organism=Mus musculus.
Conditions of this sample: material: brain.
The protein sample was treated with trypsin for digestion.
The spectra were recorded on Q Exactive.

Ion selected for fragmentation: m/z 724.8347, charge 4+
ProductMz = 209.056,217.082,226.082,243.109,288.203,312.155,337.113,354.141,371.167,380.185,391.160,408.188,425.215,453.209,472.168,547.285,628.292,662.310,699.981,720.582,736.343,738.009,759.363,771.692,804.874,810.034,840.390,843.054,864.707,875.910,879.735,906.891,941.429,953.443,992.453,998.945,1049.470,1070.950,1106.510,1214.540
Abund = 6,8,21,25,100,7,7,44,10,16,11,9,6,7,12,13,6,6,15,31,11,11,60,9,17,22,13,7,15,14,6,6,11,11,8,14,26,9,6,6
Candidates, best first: {"QNQVDTLTDMAAHFEEIGHPDSGDIR": "very high, 99%"}
Formula: C121H186N36O45S
Matched intensity: 76%
Cleavages seen: 14 of 25
Organism: Mus musculus
Observed mass: 2895.310 Da
Order not fixed by the main ion series: Q1-N2, V4-L7, F14-I17, G18-H19, S22-D24, I25-R26
Interpreted peaks: 217.082 int(DT), 226.082 b2-NH3, 243.109 b2, 288.203 y2, 354.141 b3-NH3, 371.167 b3, 380.185 y7^2+, 453.209 b4-NH3, 472.168 int(PDSGD), 547.285 y5, 662.310 y6, 699.981 y19^3+, 720.582 parent-NH3^4+, 736.343 y13^2+, 759.363 y7, 804.874 y14^2+, 840.390 y15^2+, 875.910 y16^2+, 906.891 b16-H2O^2+, 941.429 y17^2+, 953.443 y9, 998.945 y18^2+, 1049.470 y19^2+